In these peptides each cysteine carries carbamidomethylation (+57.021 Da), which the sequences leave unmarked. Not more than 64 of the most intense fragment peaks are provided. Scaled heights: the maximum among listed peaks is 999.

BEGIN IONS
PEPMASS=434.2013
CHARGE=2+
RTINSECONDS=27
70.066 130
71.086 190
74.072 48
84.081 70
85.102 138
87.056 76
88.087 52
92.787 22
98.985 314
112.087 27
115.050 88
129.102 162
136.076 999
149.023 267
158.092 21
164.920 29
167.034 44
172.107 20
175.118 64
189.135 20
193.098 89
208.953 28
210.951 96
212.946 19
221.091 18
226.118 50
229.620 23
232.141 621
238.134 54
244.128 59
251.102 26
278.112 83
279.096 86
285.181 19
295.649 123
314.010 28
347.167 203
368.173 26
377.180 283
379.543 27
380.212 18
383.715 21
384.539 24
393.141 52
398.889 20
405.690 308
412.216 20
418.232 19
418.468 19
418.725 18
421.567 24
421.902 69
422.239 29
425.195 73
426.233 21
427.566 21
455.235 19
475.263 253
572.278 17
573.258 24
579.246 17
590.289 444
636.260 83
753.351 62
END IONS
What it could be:
1. GGYDKDGR - 99%
PTMs: none | Error: -0.2 ppm | Share of listed intensity explained: 68% | Backbone bonds with an ion: 7 of 7 | Source protein: TATA-binding protein-associated factor 2N (TAF15, Q92804) | Location: 188-195 | Organism: Homo sapiens | Observed mass: 866.388 Da | Stretches of unproven order: none
Peak labels: immonium K-17 84.081 | a2 87.056 | immonium R-17 112.087 | b2 115.050 | immonium Y 136.076 | y1-17 158.092 | y1 175.118 | GY-28 internal 193.098 | GY internal 221.091 | y4-17^2+ 229.620 | y2 232.141 | y4^2+ 238.134 | DK internal 244.128 | YD-28 internal 251.102 | b3 278.112 | YD internal 279.096 | y5^2+ 295.649 | y3 347.167 | y6-18^2+ 368.173 | y6^2+ 377.180 | b4 393.141 | y7^2+ 405.690 | p-18^2+ 425.195 | y4 475.263 | y5-18 572.278 | y5-17 573.258 | y5 590.289 | b6 636.260 | y6 753.351

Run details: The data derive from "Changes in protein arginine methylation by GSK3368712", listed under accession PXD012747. The sample was obtained from Homo sapiens. The digestion used trypsin. MS2 fragmentation method: HCD.